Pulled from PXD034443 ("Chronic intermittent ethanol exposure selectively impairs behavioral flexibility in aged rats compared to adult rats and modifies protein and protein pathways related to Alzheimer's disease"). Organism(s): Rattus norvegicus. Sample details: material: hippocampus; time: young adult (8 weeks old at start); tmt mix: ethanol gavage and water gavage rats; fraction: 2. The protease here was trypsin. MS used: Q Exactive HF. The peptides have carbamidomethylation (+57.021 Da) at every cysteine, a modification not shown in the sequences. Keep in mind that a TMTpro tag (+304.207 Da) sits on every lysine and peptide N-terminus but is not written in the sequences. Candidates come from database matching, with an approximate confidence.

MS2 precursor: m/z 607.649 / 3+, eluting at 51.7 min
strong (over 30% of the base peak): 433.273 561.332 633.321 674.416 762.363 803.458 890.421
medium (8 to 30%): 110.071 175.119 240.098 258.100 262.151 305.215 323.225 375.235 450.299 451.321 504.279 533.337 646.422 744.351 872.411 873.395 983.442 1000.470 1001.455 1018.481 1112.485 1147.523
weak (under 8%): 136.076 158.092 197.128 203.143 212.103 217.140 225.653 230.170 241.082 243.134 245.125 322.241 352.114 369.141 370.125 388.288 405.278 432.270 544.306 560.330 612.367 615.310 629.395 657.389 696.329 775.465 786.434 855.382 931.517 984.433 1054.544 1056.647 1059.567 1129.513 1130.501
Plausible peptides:
  QQLEQQEEELSR (99%)
PTMs: only the fixed ones
Elemental formula: C69[13C]7H126N20[15N]2O29
Calculated monoisotopic mass: 1819.9237 Da
Intensity explained: 75%
Backbone bonds with an ion: 11 of 11
Order not shown by the fragments: none
Matched peaks:
ion	m/z
y1	175.12
y2	262.15
y3	375.24
y4	504.28
y5	633.32
y6	762.36
y7	890.42
y8	1018.48
y9	1147.52
b1	433.27
b2	561.33
b3	674.42
b4	803.46
b5	931.52
b6	1059.57
y1-NH3	158.09
y2-NH3	245.13
y5-H2O	615.31
y6-H2O	744.35
y7-H2O	872.41
y7-NH3	873.40
y8-H2O	1000.47
y8-NH3	1001.46
y9-H2O	1129.51
y9-NH3	1130.50
b2-NH3	544.31
b3-NH3	657.39
b4-NH3	786.43
a1	405.28
a2	533.34
a3	646.42
a4	775.47
LE internal	243.13
cleaved tag	305.22